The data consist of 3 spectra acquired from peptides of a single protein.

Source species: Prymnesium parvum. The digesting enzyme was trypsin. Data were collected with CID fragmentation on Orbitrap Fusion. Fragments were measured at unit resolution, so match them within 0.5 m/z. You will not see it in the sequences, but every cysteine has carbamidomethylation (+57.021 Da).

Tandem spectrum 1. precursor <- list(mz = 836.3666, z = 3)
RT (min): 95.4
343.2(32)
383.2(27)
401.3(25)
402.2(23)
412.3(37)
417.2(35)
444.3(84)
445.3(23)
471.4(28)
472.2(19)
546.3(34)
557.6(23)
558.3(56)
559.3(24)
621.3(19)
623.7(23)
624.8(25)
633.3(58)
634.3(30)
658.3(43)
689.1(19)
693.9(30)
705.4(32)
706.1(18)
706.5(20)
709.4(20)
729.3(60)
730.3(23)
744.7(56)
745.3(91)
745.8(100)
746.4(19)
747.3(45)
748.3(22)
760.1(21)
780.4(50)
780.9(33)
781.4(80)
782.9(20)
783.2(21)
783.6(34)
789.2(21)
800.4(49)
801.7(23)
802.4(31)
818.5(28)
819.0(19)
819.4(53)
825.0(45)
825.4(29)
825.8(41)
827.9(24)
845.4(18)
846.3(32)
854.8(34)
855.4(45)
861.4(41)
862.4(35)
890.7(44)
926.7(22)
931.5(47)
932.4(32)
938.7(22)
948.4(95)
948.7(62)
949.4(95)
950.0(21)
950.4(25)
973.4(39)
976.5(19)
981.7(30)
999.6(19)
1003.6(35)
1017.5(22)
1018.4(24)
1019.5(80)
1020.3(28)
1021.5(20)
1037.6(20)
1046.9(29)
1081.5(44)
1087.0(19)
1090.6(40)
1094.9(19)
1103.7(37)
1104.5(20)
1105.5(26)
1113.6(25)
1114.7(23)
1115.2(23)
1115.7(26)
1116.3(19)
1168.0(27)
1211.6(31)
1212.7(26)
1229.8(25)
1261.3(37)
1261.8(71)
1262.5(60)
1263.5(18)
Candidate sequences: {"SGGGAAEQAAGCLMNLASNNSENQR": "almost certain"}
Annotation: [(417.2, "y3"), (546.3, "y4"), (633.3, "y5"), (634.3, "y5 M+1"), (658.3, "b8"), (729.3, "b9"), (744.7, "b16 2+"), (745.8, "y13 2+"), (747.3, "y6"), (748.3, "y6 M+1"), (780.4, "b17 2+"), (800.4, "b10"), (854.8, "y15 2+"), (861.4, "y7"), (948.4, "y8"), (981.7, "b21 2+"), (1017.5, "b12"), (1019.5, "y9"), (1020.3, "y9 M+1")]

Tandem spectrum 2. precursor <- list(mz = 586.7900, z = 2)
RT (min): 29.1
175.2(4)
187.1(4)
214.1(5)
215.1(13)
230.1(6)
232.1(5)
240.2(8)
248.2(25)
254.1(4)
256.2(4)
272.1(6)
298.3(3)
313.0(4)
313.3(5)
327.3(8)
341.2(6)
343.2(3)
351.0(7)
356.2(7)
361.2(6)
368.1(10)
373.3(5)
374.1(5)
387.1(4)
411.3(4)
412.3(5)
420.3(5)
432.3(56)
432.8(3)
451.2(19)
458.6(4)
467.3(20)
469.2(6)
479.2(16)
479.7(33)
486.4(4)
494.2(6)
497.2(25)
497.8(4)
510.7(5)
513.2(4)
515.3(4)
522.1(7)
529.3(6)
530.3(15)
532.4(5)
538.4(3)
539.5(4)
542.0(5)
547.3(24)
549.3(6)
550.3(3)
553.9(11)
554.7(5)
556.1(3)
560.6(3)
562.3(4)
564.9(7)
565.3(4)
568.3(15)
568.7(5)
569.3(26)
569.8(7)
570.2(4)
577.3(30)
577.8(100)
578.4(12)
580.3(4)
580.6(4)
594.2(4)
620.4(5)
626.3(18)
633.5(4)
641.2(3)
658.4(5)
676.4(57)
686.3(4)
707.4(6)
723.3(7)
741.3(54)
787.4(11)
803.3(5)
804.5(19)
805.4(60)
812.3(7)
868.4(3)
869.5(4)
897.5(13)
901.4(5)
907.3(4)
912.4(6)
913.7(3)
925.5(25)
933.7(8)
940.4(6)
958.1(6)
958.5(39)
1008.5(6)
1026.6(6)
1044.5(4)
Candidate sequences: {"LTGPPSAEDASK": "almost certain"}
Annotation: [(187.1, "a2"), (215.1, "b2"), (254.1, "b3-H2O"), (272.1, "b3"), (341.2, "a4"), (420.3, "y4"), (451.2, "y9 2+"), (479.7, "y10 2+"), (530.3, "y11 2+"), (549.3, "y5"), (577.8, "precursor-H2O 2+"), (620.4, "y6"), (707.4, "y7"), (787.4, "y8-NH3"), (804.5, "y8"), (868.4, "b9"), (901.4, "y9"), (958.5, "y10"), (1008.5, "b11-H2O"), (1026.6, "b11")]

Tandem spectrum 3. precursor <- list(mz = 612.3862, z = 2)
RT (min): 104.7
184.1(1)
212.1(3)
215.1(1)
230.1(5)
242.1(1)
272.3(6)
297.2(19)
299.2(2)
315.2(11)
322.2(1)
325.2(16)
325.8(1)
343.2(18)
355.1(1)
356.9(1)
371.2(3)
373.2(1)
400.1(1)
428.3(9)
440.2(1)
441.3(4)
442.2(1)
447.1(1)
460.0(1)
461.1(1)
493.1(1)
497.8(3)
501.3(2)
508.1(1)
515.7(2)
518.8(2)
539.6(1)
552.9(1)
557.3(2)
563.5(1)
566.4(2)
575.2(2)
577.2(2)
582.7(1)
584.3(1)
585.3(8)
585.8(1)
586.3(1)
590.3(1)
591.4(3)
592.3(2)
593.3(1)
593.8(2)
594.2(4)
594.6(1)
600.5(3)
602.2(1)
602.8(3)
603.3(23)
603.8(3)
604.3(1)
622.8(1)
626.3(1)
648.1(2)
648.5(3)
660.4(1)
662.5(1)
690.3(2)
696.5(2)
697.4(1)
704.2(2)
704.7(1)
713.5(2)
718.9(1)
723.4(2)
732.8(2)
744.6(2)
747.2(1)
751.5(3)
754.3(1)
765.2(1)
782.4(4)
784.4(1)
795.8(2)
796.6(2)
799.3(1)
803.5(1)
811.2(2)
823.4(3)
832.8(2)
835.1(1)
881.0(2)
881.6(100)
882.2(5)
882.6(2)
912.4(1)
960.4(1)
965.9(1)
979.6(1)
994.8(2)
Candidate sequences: {"AGTIPAVIQLLK": "almost certain"}
Annotation: [(212.1, "b3-H2O"), (230.1, "b3"), (315.2, "a4"), (325.2, "b4-H2O"), (343.2, "b4"), (441.3, "y8 2+"), (577.2, "y11 2+"), (603.3, "precursor-H2O 2+"), (696.5, "y6-NH3"), (697.4, "y6-NH3 M+1"), (881.6, "y8")]

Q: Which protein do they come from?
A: U-box domain-containing protein (AB1Y20_000925, A0AB34K825).

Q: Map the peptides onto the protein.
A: LTGPPSAEDASK (60-71), AGTIPAVIQLLK (293-304), SGGGAAEQAAGCLMNLASNNSENQR (430-454).

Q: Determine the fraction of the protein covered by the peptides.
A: Coverage 5% (49/907 residues).